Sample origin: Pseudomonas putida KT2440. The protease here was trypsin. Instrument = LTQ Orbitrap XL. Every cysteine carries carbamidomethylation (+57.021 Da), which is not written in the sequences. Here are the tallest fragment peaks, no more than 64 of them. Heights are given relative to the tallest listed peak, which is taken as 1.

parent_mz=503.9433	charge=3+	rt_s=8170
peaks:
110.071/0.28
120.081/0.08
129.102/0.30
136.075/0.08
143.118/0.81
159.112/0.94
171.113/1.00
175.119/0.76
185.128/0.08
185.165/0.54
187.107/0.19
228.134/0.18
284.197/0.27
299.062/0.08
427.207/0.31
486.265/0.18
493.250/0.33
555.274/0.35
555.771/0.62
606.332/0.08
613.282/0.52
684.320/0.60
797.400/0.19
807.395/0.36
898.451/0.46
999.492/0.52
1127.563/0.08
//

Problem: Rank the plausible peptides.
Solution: {"VALVQTTLAWHDR": "99%"}

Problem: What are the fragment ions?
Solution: 175.119: y1 | 427.207: y3 | 613.282: y4 | 684.320: y5 | 797.400: y6 | 898.451: y7 | 999.492: y8 | 1127.563: y9 | 171.113: b2 | 284.197: b3 | 555.274: y9-H2O++ | 555.771: y9-NH3++ | 143.118: a2 | 185.128: int(AL) | 228.134: int(VQ) | 110.071: H immonium

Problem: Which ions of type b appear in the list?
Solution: b2 and b3.